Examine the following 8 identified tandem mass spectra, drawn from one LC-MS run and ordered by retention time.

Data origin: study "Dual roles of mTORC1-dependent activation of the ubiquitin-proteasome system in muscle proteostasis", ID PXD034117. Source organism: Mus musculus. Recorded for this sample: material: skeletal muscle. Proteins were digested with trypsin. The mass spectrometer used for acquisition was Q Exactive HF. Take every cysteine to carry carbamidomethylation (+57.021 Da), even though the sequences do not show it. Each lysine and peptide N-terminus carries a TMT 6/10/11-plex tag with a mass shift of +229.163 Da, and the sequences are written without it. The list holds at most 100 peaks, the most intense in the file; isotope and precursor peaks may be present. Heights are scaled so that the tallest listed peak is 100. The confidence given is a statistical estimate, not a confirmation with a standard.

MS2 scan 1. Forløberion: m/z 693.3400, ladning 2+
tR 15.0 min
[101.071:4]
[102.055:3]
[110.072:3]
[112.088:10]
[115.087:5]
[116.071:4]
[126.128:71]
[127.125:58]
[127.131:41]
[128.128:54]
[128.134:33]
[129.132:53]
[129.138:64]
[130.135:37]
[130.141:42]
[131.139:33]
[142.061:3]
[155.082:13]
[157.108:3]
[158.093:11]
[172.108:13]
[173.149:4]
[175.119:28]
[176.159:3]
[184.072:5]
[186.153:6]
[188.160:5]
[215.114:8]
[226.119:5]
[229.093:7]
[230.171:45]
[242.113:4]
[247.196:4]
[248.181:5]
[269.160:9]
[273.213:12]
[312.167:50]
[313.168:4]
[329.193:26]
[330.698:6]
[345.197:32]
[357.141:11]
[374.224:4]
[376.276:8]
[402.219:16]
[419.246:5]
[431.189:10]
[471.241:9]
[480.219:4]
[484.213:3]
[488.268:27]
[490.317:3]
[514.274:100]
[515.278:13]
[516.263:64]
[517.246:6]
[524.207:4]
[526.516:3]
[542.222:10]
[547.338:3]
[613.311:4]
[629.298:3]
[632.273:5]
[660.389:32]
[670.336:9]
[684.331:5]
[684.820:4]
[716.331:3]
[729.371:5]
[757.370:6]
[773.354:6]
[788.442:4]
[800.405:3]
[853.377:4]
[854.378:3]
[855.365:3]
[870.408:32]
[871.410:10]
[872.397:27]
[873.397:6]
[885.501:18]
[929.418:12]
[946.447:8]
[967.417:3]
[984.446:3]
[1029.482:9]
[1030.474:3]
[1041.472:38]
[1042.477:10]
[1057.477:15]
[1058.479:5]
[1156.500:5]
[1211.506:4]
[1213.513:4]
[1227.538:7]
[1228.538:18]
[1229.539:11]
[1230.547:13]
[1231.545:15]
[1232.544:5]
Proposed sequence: DGNPGSDGQPGR - secure
Annotation: 514.274 (y5); 126.128 (reporter); 129.138 (reporter); 516.263 (b3); 127.125 (reporter); 128.128 (reporter); 129.132 (reporter); 312.167 (y3-17); 230.171 (whole tag); 130.141 (reporter); 127.131 (reporter); 1041.472 (y11); 130.135 (reporter); 128.134 (reporter); 131.139 (reporter); 345.197 (b1); 870.408 (y9); 175.119 (y1); 872.397 (b7); 488.268 (a3); 329.193 (y3); 402.219 (b2); 1057.477 (b9); 515.278 (y5+i); 155.082 (int PG); 929.418 (b8); 357.141 (int PGSD); 158.093 (y1-17); 542.222 (int PGSDGQ); 1042.477 (y11+i); 871.410 (y9+i); 112.088 (imm R-17); 1029.482 (a9); 670.336 (b5); 215.114 (y2-17); 773.354 (y8); 873.397 (b7+i); 757.370 (b6); 226.119 (int QP); 1058.479 (b9+i); 729.371 (a6); 684.331 (prec-18^2); 374.224 (a2); 684.820 (prec-17^2); 853.377 (y9-17); 313.168 (y3-17+i); 101.071 (imm Q); 242.113 (int PGS); 613.311 (b4); 855.365 (b7-17); 716.331 (y7); 854.378 (y9-17+i); 967.417 (y10-17); 984.446 (y10); 629.298 (y6); 157.108 (y1-18); 484.213 (y10-17^2)

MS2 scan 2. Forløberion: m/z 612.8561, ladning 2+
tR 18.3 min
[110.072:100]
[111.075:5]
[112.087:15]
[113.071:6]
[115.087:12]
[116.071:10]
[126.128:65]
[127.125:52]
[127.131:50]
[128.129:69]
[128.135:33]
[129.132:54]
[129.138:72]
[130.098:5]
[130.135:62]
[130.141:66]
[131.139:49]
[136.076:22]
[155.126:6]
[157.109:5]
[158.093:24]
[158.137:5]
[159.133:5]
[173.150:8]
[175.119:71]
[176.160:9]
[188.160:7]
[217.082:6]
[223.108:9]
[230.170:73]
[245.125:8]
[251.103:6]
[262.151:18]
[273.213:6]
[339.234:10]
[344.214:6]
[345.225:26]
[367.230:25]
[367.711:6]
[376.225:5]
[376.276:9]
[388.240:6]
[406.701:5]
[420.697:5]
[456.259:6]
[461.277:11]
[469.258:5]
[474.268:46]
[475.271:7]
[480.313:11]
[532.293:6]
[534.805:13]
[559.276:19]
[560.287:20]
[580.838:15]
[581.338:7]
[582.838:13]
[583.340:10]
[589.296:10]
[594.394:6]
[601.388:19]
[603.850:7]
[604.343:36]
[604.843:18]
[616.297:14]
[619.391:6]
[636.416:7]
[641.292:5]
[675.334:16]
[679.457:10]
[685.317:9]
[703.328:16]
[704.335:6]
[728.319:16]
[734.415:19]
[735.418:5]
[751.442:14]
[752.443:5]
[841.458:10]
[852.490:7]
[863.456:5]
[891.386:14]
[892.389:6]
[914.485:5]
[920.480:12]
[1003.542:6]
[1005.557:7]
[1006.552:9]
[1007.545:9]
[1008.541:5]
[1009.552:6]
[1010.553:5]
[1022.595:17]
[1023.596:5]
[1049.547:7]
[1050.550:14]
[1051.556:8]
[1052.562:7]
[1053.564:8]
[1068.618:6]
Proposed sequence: HLRDEGLR - secure
Annotation: 110.072 (imm H); 230.170 (whole tag); 129.138 (reporter); 175.119 (y1); 128.129 (reporter); 130.141 (reporter); 126.128 (reporter); 130.135 (reporter); 129.132 (reporter); 127.125 (reporter); 127.131 (reporter); 131.139 (reporter); 474.268 (y4); 604.343 (prec-17^2); 128.135 (reporter); 345.225 (y3); 367.230 (b1); 158.093 (y1-17); 734.415 (b4-17); 604.843 (prec-17^2+i); 112.087 (imm R-17); 751.442 (b4); 920.480 (b6-17); 480.313 (b2); 841.458 (y7-17); 589.296 (y5); 339.234 (a1); 475.271 (y4+i); 636.416 (b3); 603.850 (prec-18^2); 619.391 (b3-17); 456.259 (y4-18); 367.711 (b4-17^2); 469.258 (b6^2); 157.109 (y1-18); 735.418 (b4-17+i); 376.225 (b4^2); 752.443 (b4+i); 111.075 (imm H+i); 863.456 (b5-17)

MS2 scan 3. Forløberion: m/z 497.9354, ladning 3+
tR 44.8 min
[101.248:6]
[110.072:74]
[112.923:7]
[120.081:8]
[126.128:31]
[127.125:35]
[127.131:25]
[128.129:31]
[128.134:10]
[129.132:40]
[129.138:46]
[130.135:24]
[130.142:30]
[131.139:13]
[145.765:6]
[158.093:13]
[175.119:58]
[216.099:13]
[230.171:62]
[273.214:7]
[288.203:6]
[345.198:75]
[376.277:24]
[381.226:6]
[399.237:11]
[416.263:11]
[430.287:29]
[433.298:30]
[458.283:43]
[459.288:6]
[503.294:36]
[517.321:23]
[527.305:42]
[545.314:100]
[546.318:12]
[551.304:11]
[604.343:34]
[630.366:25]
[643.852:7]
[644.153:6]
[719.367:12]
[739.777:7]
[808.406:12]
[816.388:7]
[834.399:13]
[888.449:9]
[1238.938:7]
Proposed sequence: DLSIDDTSQIR - secure
Annotation: 545.314 (b3); 345.198 (b1); 230.171 (whole tag); 175.119 (y1); 129.138 (reporter); 458.283 (b2); 527.305 (b3-18); 129.132 (reporter); 503.294 (y4); 127.125 (reporter); 604.343 (y5); 128.129 (reporter); 126.128 (reporter); 130.142 (reporter); 430.287 (a2); 127.131 (reporter); 130.135 (reporter); 517.321 (a3); 216.099 (int SQ); 131.139 (reporter); 834.399 (y7); 158.093 (y1-17); 719.367 (y6); 546.318 (b3+i); 399.237 (y3-17); 416.263 (y3); 128.134 (reporter); 888.449 (b6); 816.388 (y7-18); 288.203 (y2); 459.288 (b2+i)

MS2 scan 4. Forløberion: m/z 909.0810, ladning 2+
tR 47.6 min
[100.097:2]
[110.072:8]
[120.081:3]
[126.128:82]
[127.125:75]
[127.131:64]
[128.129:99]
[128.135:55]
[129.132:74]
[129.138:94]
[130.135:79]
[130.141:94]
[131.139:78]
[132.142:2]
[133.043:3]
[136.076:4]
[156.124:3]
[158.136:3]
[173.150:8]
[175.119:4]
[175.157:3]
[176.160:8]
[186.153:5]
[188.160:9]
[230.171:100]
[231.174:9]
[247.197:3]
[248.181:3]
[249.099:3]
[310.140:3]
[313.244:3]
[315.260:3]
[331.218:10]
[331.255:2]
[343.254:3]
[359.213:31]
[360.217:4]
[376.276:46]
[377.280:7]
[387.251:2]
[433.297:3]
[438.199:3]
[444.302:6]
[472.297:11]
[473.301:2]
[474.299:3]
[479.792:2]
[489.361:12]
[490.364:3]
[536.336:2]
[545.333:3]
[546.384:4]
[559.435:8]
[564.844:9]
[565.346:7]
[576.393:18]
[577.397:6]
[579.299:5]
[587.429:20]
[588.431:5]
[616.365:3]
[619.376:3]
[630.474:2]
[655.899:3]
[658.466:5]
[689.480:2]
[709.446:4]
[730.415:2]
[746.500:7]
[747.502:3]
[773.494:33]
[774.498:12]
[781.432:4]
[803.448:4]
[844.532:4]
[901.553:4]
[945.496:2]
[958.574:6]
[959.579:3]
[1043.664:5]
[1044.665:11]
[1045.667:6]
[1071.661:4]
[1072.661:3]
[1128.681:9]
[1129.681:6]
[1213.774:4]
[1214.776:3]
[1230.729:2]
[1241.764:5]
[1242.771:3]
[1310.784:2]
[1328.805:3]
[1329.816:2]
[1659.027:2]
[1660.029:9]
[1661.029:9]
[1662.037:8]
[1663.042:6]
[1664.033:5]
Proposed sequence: KADAGGLGISIK - secure
Annotation: 230.171 (whole tag); 128.129 (reporter); 129.138 (reporter); 130.141 (reporter); 126.128 (reporter); 130.135 (reporter); 131.139 (reporter); 127.125 (reporter); 129.132 (reporter); 127.131 (reporter); 128.135 (reporter); 376.276 (y1); 773.494 (b3); 587.429 (b1); 576.393 (y3); 489.361 (y2); 774.498 (b3+i); 1044.665 (y9); 564.844 (b8^2); 1128.681 (b8); 231.174 (whole tag+i); 559.435 (a1); 377.280 (y1+i); 746.500 (y5); 565.346 (b8^2+i); 958.574 (b6); 1045.667 (y9+i); 1129.681 (b8+i); 577.397 (y3+i); 1241.764 (b9); 588.431 (b1+i); 658.466 (b2); 1043.664 (a7); 1071.661 (b7); 844.532 (b4); 901.553 (b5); 1213.774 (a9); 1242.771 (b9+i); 1328.805 (b10); 490.364 (y2+i); 959.579 (b6+i); 1072.661 (b7+i); 1214.776 (a9+i); 747.502 (y5+i); 655.899 (b10-18^2); 132.142 (reporter+i); 1310.784 (b10-18); 536.336 (b7^2); 479.792 (b6^2); 1329.816 (b10+i); 689.480 (y4); 630.474 (a2); 1230.729 (y11)

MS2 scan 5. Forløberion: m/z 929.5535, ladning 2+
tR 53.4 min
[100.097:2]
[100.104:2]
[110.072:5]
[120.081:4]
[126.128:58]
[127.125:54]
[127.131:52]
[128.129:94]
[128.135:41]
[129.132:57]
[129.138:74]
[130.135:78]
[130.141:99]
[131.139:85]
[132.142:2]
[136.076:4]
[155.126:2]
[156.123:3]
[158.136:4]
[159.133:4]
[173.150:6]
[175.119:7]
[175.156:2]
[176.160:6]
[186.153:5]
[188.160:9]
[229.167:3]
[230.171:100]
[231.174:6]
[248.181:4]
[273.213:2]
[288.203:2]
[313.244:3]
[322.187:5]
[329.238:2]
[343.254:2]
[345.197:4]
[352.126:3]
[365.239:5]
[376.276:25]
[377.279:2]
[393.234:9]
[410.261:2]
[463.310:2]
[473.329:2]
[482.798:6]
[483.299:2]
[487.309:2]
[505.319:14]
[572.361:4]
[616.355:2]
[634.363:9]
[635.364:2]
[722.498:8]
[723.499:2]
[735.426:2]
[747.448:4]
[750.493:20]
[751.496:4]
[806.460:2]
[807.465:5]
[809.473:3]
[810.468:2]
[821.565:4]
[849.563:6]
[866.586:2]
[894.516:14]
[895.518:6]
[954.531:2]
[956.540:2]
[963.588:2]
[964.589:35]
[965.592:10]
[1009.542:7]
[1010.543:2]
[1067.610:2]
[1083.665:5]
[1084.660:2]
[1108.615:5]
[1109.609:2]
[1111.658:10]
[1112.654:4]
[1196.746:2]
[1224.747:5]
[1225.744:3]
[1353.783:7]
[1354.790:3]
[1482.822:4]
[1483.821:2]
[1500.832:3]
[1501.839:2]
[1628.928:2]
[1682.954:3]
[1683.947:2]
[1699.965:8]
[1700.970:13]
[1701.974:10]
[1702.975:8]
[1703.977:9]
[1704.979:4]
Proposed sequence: YKVDFIEEK - secure
Annotation: 230.171 (whole tag); 130.141 (reporter); 128.129 (reporter); 131.139 (reporter); 130.135 (reporter); 129.138 (reporter); 126.128 (reporter); 129.132 (reporter); 127.125 (reporter); 127.131 (reporter); 128.135 (reporter); 964.589 (b4); 376.276 (y1); 750.493 (b2); 505.319 (y2); 894.516 (y5); 965.592 (b4+i); 1111.658 (b5); 393.234 (b1); 634.363 (y3); 722.498 (a2); 1353.783 (b7); 1009.542 (y6); 482.798 (b4^2); 849.563 (b3); 231.174 (whole tag+i); 895.518 (y5+i); 365.239 (a1); 1108.615 (y7); 1224.747 (b6); 1083.665 (a5); 1482.822 (b8); 120.081 (imm F); 1112.654 (b5+i); 136.076 (imm Y); 751.496 (b2+i); 821.565 (a3); 747.448 (y4); 572.361 (int KVD); 1354.790 (b7+i); 1225.744 (b6+i); 1010.543 (y6+i); 1196.746 (a6); 132.142 (reporter+i); 1483.821 (b8+i); 483.299 (b4^2+i); 377.279 (y1+i); 1109.609 (y7+i); 635.364 (y3+i); 487.309 (y2-18); 1084.660 (a5+i); 616.355 (y3-18); 723.499 (a2+i)

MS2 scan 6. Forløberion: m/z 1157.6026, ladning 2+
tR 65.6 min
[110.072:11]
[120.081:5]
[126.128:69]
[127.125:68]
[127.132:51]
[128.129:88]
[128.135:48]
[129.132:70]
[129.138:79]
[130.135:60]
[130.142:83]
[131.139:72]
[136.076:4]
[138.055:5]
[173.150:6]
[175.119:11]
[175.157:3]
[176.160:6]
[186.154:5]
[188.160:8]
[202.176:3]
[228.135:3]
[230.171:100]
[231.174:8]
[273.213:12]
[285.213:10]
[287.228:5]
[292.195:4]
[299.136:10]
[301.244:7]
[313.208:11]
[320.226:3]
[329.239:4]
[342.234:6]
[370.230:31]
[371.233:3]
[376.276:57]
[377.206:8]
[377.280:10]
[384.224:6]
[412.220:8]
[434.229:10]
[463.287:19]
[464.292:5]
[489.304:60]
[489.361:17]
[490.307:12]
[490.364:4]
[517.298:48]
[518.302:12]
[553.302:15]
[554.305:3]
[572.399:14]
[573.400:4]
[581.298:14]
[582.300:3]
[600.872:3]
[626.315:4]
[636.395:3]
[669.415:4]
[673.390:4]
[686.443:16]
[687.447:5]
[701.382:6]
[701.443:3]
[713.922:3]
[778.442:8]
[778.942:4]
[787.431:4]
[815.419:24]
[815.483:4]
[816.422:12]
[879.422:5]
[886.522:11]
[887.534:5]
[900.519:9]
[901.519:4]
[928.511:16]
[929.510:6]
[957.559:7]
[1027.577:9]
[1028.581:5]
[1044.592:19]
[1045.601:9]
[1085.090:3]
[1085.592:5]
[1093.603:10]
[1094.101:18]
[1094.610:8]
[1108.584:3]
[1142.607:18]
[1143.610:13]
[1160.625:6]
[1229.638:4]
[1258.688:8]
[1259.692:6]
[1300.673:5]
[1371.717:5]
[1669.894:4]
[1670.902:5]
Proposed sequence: M[+15.9949]GFPSNIVDSAAENM[+15.9949]IK - secure
Annotation: 230.171 (whole tag); 128.129 (reporter); 130.142 (reporter); 129.138 (reporter); 131.139 (reporter); 129.132 (reporter); 126.128 (reporter); 127.125 (reporter); 130.135 (reporter); 376.276 (y1); 127.132 (reporter); 128.135 (reporter); 517.298 (b3-64); 370.230 (b2-64); 1044.592 (y8-64); 1142.607 (b9-64); 489.361 (y2); 928.511 (b7-64); 686.443 (y4-64); 553.302 (a3); 572.399 (y3-64); 581.298 (b3); 1143.610 (b9-64+i); 518.302 (b3-64+i); 886.522 (y6-64); 377.280 (y1+i); 434.229 (b2); 1027.577 (b8-64); 1045.601 (y8-64+i); 231.174 (whole tag+i); 1258.688 (y10-64); 377.206 (b1); 957.559 (y7-64); 701.382 (b5-64); 929.510 (b7-64+i); 1259.692 (y10-64+i); 879.422 (b6); 1670.902 (y14-64+i); 120.081 (imm F); 1028.581 (b8-64+i); 1300.673 (b11-64); 1371.717 (b12-64); 687.447 (y4-64+i); 815.483 (y5-64); 573.400 (y3-64+i); 1229.638 (b10-64); 1669.894 (y14-64); 490.364 (y2+i); 554.305 (a3+i); 371.233 (b2-64+i); 1108.584 (y8); 636.395 (y3); 582.300 (b3+i)

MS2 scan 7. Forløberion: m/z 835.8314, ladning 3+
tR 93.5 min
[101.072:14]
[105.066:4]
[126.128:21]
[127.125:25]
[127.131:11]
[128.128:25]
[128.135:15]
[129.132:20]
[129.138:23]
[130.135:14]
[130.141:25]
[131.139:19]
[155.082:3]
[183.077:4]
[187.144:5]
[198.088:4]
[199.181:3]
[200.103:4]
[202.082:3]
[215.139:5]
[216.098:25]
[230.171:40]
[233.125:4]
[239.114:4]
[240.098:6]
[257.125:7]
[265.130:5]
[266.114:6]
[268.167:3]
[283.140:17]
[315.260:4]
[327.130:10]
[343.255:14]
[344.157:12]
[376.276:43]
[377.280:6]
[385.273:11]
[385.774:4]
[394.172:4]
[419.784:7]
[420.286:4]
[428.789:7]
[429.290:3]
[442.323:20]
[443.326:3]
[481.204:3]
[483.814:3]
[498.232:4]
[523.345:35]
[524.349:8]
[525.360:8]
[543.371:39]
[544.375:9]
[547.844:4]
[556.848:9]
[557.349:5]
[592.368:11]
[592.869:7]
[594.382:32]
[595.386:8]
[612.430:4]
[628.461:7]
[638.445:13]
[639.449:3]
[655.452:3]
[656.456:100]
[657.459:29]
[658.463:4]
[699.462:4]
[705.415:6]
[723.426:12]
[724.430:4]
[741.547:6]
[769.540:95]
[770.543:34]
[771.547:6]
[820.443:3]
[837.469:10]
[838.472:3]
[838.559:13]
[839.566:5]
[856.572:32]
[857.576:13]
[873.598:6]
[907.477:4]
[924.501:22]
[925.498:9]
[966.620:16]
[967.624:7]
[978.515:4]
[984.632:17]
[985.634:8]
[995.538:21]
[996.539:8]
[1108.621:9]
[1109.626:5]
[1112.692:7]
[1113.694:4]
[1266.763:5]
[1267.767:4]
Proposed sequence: LVTLISQQATLLASNEAFK - secure
Annotation: 656.456 (b4); 769.540 (b5); 376.276 (y1); 230.171 (whole tag); 543.371 (b3); 523.345 (y2); 770.543 (b5+i); 856.572 (b6); 594.382 (y3); 657.459 (b4+i); 128.128 (reporter); 127.125 (reporter); 216.098 (int SQ); 130.141 (reporter); 129.138 (reporter); 924.501 (y6); 126.128 (reporter); 995.538 (y7); 129.132 (reporter); 442.323 (b2); 131.139 (reporter); 984.632 (b7); 966.620 (b7-18); 128.135 (reporter); 101.072 (imm Q); 343.255 (b1); 130.135 (reporter); 838.559 (b6-18); 638.445 (b4-18); 857.576 (b6+i); 723.426 (y4); 344.157 (int SQQ); 127.131 (reporter); 837.469 (y5); 1108.621 (y8); 544.375 (b3+i); 925.498 (y6+i); 996.539 (y7+i); 525.360 (b3-18); 524.349 (y2+i); 595.386 (y3+i); 985.634 (b7+i); 967.624 (b7-18+i); 628.461 (a4); 257.125 (int QQ); 1112.692 (b8); 741.547 (a5); 377.280 (y1+i); 771.547 (b5+2i); 705.415 (y4-18); 187.144 (int TL-28); 1109.626 (y8+i); 1266.763 (b10-18); 215.139 (int TL); 839.566 (b6-18+i); 200.103 (int QA); 658.463 (b4+2i); 315.260 (a1); 724.430 (y4+i); 978.515 (y7-17); 1113.694 (b8+i); 907.477 (y6-17); 1267.767 (b10-18+i); 198.088 (int SQ-18); 639.449 (b4-18+i); 443.326 (b2+i); 838.472 (y5+i); 820.443 (y5-17); 202.082 (int SN)

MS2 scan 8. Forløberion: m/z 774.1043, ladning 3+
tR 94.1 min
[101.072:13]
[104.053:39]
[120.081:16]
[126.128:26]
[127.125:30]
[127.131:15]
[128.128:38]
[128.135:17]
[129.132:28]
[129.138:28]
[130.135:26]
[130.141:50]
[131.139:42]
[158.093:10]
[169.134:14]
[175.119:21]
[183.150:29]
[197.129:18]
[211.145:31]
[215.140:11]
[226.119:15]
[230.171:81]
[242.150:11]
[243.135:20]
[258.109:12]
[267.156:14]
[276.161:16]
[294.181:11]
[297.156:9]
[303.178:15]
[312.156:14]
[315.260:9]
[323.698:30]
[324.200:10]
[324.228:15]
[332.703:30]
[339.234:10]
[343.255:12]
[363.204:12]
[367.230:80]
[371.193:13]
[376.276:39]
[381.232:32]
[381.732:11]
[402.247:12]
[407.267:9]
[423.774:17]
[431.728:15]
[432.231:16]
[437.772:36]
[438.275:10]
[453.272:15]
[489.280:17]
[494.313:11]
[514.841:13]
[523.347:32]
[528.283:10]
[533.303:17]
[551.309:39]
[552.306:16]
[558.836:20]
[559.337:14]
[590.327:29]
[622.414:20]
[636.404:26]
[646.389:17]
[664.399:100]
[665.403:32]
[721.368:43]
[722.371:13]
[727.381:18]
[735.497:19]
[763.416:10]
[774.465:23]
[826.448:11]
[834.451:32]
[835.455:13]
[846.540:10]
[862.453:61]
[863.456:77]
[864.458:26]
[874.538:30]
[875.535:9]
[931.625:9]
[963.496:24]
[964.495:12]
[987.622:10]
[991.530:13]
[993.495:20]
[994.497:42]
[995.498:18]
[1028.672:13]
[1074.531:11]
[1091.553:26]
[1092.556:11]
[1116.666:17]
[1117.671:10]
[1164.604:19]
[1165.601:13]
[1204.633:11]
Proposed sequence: HPSLPLLELQEIMTSVAGR - secure
Annotation: 664.399 (b4); 230.171 (whole tag); 367.230 (b1); 130.141 (reporter); 721.368 (y7); 131.139 (reporter); 104.053 (imm M); 551.309 (b3); 128.128 (reporter); 437.772 (b6^2); 834.451 (y8); 381.232 (b5^2); 665.403 (b4+i); 211.145 (int LP); 127.125 (reporter); 323.698 (b4-18^2); 332.703 (b4^2); 874.538 (b6); 590.327 (y6); 183.150 (int LP-28); 129.132 (reporter); 129.138 (reporter); 130.135 (reporter); 636.404 (a4); 126.128 (reporter); 1091.553 (y10); 963.496 (y9); 175.119 (y1); 243.135 (int LE); 558.836 (b8^2); 533.303 (b3-18); 1116.666 (b8); 489.280 (y5); 646.389 (b4-18); 128.135 (reporter); 276.161 (b3^2); 127.131 (reporter); 303.178 (y3); 453.272 (int PLLE); 324.228 (int LPL); 559.337 (b8^2+i); 267.156 (b3-18^2); 101.072 (imm Q); 722.371 (y7+i); 835.455 (y8+i); 371.193 (int ELQ); 258.109 (int QE); 402.247 (y4); 964.495 (y9+i); 1204.633 (y11); 494.313 (b7^2); 381.732 (b5^2+i); 1074.531 (y10-17); 242.150 (int LQ); 215.140 (int LE-28); 1092.556 (y10+i); 324.200 (b4-18^2+i); 846.540 (a6); 1117.671 (b8+i); 339.234 (a1); 438.275 (b6^2+i); 987.622 (b7); 158.093 (y1-17); 875.535 (b6+i)